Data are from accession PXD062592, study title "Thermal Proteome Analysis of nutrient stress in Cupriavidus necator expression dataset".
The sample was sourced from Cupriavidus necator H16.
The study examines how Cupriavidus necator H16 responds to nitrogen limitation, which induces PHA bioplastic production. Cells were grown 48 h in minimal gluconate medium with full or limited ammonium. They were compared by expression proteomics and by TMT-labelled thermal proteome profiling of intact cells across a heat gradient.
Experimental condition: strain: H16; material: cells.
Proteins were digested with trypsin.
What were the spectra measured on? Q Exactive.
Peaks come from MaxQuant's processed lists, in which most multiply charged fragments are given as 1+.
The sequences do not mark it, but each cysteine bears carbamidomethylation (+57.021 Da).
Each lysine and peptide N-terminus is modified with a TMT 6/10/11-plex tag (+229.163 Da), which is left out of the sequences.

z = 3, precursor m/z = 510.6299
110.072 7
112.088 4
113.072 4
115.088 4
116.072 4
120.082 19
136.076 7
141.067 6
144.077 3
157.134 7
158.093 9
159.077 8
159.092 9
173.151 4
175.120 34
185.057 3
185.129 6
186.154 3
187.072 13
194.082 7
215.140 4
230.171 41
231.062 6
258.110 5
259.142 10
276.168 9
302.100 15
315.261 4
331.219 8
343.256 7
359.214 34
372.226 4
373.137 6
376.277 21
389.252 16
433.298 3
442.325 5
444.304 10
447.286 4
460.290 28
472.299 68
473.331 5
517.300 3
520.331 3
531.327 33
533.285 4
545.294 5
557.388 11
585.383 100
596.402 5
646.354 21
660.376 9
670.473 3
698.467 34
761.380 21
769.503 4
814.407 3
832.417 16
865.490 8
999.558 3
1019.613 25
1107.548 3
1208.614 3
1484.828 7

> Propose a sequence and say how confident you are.
ELLLADDAALTR
ID confidence: 99%
Alternatives: -

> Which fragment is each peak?
y1 = 175.120, y2 = 276.168, y3 = 389.252, y4 = 460.290, y5 = 531.327, y6 = 646.354, y7 = 761.380, y8 = 832.417, b1 = 359.214, b2 = 472.299, b3 = 585.383, b4 = 698.467, b5 = 769.503, b7 = 999.558, y1-NH3 = 158.093, y2-NH3 = 259.142, y3-NH3 = 372.226, y8-H2O = 814.407, a1 = 331.219, a2 = 444.304, a3 = 557.388, a4 = 670.473, internal LA-CO = 157.134, internal AD-CO = 159.077, internal LA = 185.129, internal AD = 187.072, internal LT = 215.140, internal DD = 231.062, internal DAA = 258.110, internal ADD = 302.100, internal ADDA = 373.137, imm R-NH3 = 112.088, tag ion = 230.171

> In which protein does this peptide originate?
Dual-action ribosomal maturation protein DarP (darP, Q0K886), residues 130 to 141.

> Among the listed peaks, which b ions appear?
b1, b2, b3, b4, b5 and b7.

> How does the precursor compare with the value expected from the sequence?
The m/z calculates to 510.6294, so the error is +1.0 ppm.

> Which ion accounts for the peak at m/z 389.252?
Ion: y3. m/z: 389.252. Corresponds to the last 3 residues (LTR), charge 1+.